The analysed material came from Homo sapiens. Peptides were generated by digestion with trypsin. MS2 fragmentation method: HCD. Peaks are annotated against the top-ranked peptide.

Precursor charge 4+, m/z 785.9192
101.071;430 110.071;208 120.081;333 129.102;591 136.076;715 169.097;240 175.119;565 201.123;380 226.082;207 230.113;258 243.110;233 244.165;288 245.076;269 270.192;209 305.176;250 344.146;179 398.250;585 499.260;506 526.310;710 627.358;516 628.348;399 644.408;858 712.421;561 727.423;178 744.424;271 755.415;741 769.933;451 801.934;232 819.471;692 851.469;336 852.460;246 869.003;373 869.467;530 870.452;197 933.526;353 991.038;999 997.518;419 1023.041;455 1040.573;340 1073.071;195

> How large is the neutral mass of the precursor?
Take the m/z, subtract 1.00728, multiply what remains by 4, and you get 3139.648 Da.

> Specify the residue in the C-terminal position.
It is arginine (R).

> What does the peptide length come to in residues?
A total of 26 residues.

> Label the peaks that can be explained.
175.119 (y1), 644.408 (y5), 744.424 (y12^2), 801.934 (y13^2), 851.469 (y14^2), 1023.041 (y17^2), 270.192 (b2), 398.250 (b3), 526.310 (b4), 627.358 (b5), 755.415 (b6), 869.467 (b7), 997.518 (b8), 499.260 (b8^2), 712.421 (y12-CH4SO^2), 769.933 (y13-CH4SO^2), 819.471 (y14-CH4SO^2), 991.038 (y17-CH4SO^2), 305.176 (b5-H2O^2), 727.423 (a6), 230.113 (QT internal), 243.110 (QN internal), 245.076 (DE internal), 344.146 (VDE internal), 101.071 (Imm-Q)

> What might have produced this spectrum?
RLQQTQNQVDEVVDIM(+15.99)RVNVDKVLER
Chance of being right: 99%

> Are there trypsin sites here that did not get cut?
Cleavage did not occur after R1, R17 and K22; the total is 3.